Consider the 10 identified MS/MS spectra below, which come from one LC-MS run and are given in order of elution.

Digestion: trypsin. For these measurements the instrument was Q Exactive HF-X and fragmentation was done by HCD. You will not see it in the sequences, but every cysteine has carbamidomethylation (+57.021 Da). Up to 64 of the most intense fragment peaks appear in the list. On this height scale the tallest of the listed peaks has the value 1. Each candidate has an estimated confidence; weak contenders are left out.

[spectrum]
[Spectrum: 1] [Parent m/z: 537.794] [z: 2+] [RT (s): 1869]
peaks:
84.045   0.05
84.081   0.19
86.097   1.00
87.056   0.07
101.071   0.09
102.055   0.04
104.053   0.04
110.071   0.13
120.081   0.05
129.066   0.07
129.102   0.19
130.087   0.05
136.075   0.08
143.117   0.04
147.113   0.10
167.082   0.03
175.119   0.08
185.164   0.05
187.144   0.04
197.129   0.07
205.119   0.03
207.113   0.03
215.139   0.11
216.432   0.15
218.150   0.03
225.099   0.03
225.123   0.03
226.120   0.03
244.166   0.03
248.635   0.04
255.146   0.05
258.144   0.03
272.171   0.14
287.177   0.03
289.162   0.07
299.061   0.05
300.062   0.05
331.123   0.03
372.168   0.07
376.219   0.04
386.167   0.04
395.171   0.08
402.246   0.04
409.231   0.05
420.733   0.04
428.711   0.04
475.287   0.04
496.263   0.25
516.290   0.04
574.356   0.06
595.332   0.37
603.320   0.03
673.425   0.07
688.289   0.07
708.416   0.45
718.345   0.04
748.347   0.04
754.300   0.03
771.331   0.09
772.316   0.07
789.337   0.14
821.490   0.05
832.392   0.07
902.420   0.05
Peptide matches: {"GADSAVVVTQK": "90%"}
Share of listed intensity explained: 17%
Peak labels:
* 84.08 = imm. K-NH3
* 129.10 = y1-H2O
* 147.11 = y1
* 101.07 = a2
* 129.07 = b2
* 673.43 = y6
* 574.36 = y5
* 84.05 = imm. Q-NH3
* 130.09 = y1-NH3
* 376.22 = y3
* 475.29 = y4
* 331.12 = b4
* 258.14 = y2-NH3

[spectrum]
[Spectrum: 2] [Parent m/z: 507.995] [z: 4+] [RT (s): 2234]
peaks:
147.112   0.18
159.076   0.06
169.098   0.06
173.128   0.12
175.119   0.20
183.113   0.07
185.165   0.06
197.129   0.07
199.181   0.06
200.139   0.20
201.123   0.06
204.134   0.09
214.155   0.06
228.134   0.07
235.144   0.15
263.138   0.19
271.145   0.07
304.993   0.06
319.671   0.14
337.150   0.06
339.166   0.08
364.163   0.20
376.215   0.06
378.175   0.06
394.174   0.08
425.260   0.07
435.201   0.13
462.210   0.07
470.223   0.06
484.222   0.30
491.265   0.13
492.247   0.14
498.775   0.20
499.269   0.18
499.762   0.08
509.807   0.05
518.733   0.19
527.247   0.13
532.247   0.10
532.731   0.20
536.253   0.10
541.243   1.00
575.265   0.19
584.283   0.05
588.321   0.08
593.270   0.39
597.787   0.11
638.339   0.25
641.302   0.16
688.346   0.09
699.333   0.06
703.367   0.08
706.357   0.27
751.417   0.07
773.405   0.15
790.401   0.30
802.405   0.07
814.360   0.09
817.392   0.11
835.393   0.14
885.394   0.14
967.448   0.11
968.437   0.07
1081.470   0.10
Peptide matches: {"TGVHHYTGNNIELGTACGK": "99%"}
Share of listed intensity explained: 47%
Peak labels:
* 541.24 = b10^2+
* 593.27 = y6
* 484.22 = b9^2+
* 706.36 = y7
* 364.16 = y3
* 532.73 = b10-NH3^2+
* 200.14 = NI-CO internal
* 575.27 = y6-H2O
* 147.11 = y1
* 835.39 = y8
* 435.20 = y4
* 597.79 = b11^2+
* 967.45 = b9
* 817.39 = y8-H2O
* 536.25 = y5
* 1081.47 = b10
* 204.13 = y2
* 688.35 = y7-H2O
* 339.17 = b6-H2O^2+
* 228.13 = NI internal
* 159.08 = b2

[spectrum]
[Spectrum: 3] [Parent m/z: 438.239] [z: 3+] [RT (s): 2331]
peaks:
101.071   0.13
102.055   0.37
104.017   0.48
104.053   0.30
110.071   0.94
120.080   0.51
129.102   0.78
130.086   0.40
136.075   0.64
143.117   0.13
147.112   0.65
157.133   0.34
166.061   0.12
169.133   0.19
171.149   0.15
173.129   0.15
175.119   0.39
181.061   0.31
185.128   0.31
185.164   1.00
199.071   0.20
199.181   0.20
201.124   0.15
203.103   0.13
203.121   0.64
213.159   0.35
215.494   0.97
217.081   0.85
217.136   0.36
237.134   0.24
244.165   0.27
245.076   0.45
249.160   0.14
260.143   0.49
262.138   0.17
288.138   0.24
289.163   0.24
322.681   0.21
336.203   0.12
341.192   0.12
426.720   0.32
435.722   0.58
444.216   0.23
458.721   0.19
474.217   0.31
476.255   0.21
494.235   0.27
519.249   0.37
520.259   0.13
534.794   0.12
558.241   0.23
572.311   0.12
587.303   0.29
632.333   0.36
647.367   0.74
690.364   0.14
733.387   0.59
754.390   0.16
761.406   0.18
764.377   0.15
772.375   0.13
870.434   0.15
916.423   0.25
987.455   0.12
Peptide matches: {"IVLAGSTIHNCK": "99%"}
Share of listed intensity explained: 25%
Peak labels:
* 185.16 = a2
* 110.07 = imm. H
* 129.10 = y1-H2O
* 147.11 = y1
* 130.09 = y1-NH3
* 213.16 = b2
* 494.24 = y9^2+
* 916.42 = y8
* 558.24 = y4
* 458.72 = y8^2+
* 772.38 = y6
* 987.46 = y9

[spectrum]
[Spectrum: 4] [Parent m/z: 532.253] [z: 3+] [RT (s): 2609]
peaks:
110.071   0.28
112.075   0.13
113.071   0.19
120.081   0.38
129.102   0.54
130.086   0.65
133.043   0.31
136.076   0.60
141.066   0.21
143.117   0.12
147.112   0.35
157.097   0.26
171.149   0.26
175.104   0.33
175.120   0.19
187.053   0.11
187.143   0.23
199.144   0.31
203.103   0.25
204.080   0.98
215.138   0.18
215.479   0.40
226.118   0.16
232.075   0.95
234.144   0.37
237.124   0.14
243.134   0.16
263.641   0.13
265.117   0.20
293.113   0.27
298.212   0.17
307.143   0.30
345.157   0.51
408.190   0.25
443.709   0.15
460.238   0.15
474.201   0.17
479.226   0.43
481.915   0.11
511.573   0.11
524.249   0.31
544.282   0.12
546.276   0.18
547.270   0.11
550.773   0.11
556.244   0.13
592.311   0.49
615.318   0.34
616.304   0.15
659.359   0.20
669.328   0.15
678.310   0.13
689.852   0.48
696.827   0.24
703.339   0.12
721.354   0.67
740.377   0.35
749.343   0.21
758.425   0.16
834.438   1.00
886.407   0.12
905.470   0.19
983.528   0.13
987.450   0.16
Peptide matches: {"TTYEITHAMSPESK": "99%"}
Share of listed intensity explained: 26%
Peak labels:
* 130.09 = y1-NH3
* 136.08 = imm. Y
* 129.10 = y1-H2O
* 234.14 = y2
* 147.11 = y1
* 175.10 = a2
* 110.07 = imm. H
* 203.10 = b2
* 696.83 = y12^2+
* 749.34 = y7
* 987.45 = y9
* 460.24 = y4
* 443.71 = y8^2+
* 678.31 = y6
* 886.41 = y8
* 547.27 = y5
* 550.77 = y10^2+

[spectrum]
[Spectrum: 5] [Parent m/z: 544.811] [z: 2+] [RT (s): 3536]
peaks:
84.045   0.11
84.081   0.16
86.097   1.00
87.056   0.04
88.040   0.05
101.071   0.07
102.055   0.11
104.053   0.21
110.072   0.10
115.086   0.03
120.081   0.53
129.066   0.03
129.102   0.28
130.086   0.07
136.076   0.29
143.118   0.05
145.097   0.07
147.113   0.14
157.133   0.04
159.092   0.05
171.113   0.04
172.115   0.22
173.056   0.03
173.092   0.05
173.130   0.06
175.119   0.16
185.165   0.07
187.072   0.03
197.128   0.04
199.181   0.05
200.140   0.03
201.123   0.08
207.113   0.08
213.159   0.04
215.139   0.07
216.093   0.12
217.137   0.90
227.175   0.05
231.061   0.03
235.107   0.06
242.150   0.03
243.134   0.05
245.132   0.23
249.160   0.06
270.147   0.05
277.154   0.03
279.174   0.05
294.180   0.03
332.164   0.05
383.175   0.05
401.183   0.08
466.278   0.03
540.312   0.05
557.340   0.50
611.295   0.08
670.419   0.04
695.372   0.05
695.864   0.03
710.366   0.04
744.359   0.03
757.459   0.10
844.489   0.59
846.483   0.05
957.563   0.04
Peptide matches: {"MISSIPLTAR": "99%"}
Share of listed intensity explained: 55%
Peak labels:
* 86.10 = imm. L/I
* 217.14 = a2
* 844.49 = y8
* 557.34 = y5
* 245.13 = b2
* 104.05 = imm. M
* 175.12 = y1
* 757.46 = y7
* 201.12 = IS internal
* 401.18 = b4-H2O
* 215.14 = LT internal
* 145.10 = TA-CO internal
* 173.13 = IS-CO internal
* 332.16 = b3
* 173.09 = TA internal
* 279.17 = y5^2+
* 540.31 = y5-NH3
* 197.13 = LT-H2O internal
* 957.56 = y9
* 670.42 = y6

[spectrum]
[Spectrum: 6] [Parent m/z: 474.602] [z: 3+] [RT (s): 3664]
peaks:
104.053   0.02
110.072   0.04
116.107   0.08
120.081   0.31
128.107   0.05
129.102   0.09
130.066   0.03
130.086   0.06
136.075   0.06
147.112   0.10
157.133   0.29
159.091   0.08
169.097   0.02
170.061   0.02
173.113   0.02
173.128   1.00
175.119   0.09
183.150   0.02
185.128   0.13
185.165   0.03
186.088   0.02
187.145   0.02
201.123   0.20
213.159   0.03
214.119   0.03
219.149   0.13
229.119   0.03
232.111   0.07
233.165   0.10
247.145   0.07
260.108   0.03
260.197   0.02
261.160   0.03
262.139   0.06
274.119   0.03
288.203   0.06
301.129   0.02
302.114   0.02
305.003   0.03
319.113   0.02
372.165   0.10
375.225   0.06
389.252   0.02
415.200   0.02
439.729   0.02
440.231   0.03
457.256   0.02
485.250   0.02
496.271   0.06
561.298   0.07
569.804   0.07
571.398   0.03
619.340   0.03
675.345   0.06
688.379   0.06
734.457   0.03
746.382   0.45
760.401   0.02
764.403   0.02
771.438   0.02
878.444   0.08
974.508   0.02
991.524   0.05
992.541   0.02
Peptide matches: {"ALVFLNNNFNKK": "99%"}
Share of listed intensity explained: 29%
Peak labels:
* 120.08 = imm. F
* 157.13 = a2
* 185.13 = b2
* 147.11 = y1
* 129.10 = y1-H2O
* 878.44 = y7
* 569.80 = y9^2+
* 561.30 = y9-NH3^2+
* 496.27 = y8^2+
* 130.09 = y1-NH3
* 991.52 = y8
* 619.34 = y10^2+
* 439.73 = y7^2+
* 764.40 = y6
* 389.25 = y3
* 974.51 = y8-NH3

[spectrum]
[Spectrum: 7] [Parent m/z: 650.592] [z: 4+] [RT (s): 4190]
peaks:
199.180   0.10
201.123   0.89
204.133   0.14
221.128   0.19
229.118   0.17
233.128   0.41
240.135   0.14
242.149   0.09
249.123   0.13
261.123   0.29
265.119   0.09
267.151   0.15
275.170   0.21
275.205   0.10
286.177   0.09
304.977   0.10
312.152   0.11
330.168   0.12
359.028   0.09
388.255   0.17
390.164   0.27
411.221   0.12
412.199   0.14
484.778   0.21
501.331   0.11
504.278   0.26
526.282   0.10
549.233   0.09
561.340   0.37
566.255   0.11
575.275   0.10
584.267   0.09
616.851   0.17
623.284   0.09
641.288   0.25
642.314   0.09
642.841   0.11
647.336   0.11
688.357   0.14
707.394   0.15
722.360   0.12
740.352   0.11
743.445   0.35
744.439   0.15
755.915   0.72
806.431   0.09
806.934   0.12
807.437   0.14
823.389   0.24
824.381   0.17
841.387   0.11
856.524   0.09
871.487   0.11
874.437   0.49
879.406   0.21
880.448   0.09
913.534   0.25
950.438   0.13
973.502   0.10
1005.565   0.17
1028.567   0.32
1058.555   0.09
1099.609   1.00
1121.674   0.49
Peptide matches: {"NPDGTVGVTFTPYEPGEHLISIKK": "90%"}
Share of listed intensity explained: 40%
Peak labels:
* 1099.61 = y20-H2O^2+
* 755.92 = y13^2+
* 1121.67 = y10
* 561.34 = y10^2+
* 390.16 = PYE internal
* 504.28 = y13^3+
* 641.29 = b7
* 823.39 = b9-H2O
* 824.38 = b9-NH3
* 616.85 = y11-H2O^2+
* 707.39 = y12^2+
* 807.44 = y14^2+ 2nd isotope
* 806.93 = y14^2+ isotope
* 722.36 = b8-H2O
* 566.26 = b6-H2O
* 740.35 = b8
* 275.21 = y2
* 806.43 = y14^2+
* 623.28 = b7-H2O
* 584.27 = b6

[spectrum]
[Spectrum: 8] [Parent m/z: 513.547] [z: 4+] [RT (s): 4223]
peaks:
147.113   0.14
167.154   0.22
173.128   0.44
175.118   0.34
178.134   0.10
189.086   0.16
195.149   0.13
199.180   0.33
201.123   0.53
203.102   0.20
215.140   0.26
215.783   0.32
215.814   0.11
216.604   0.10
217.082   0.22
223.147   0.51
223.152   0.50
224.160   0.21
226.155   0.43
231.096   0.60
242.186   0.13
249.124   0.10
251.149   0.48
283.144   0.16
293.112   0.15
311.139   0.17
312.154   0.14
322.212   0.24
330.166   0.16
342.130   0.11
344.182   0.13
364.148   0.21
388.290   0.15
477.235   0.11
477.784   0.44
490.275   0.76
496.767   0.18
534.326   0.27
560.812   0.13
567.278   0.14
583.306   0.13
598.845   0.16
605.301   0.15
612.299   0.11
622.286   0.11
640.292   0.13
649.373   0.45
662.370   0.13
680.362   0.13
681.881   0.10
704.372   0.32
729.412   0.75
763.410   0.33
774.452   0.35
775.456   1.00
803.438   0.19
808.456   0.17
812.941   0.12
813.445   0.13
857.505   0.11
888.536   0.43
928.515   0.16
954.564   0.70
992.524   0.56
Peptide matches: {"ILSLVYEIKPELHQNVR": "90%"}
Share of listed intensity explained: 13%
Peak labels:
* 992.52 = y8
* 175.12 = y1
* 763.41 = y12^2+
* 199.18 = a2
* 496.77 = y8^2+
* 813.45 = y13^2+ isotope
* 560.81 = y9^2+
* 812.94 = y13^2+
* 681.88 = y11^2+

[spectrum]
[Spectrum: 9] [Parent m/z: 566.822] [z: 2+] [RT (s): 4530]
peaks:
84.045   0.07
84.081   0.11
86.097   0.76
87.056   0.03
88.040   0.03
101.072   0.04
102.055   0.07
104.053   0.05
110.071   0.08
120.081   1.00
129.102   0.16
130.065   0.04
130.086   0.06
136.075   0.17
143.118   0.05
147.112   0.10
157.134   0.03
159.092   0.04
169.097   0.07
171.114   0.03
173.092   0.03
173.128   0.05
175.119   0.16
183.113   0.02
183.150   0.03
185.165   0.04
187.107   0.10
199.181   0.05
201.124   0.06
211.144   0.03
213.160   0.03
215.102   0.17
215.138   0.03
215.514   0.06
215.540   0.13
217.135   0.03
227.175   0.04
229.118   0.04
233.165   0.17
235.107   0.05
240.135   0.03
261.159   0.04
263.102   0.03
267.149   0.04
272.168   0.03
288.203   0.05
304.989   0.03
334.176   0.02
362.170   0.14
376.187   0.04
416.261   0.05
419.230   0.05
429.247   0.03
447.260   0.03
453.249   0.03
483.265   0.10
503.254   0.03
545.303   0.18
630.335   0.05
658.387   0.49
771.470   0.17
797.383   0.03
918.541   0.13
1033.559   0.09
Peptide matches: {"VDFILEQIR": "99%"}
Share of listed intensity explained: 67%
Peak labels:
* 120.08 = imm. F
* 86.10 = imm. L/I
* 658.39 = y5
* 545.30 = y4
* 215.10 = b2
* 233.17 = FI-CO internal
* 771.47 = y6
* 175.12 = y1
* 362.17 = b3
* 918.54 = y7
* 187.11 = a2
* 1033.56 = y8
* 102.06 = imm. E
* 84.05 = imm. E-H2O
* 199.18 = IL-CO internal
* 235.11 = DF-CO internal
* 416.26 = y3
* 288.20 = y2
* 376.19 = DFI internal
* 261.16 = FI internal
* 101.07 = imm. Q
* 227.18 = IL internal
* 263.10 = DF internal
* 88.04 = imm. D
* 334.18 = a3

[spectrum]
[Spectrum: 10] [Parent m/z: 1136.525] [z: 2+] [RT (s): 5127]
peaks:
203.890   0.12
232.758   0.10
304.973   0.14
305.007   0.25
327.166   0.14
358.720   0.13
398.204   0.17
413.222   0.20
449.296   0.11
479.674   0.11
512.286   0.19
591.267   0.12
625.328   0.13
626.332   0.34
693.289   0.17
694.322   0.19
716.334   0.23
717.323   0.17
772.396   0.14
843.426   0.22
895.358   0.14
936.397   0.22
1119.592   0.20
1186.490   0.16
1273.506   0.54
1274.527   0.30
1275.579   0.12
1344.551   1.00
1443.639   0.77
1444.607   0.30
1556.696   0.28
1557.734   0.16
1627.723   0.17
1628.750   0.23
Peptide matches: {"LTDSPMALVASSYGWSGNMER": "90%"}
Share of listed intensity explained: 47%
Peak labels:
* 1344.55 = y12
* 1443.64 = y13
* 1273.51 = y11
* 1556.70 = y14
* 716.33 = b7
* 936.40 = y8
* 512.29 = PMALV internal
* 1627.72 = y15
* 693.29 = y6
* 1186.49 = y10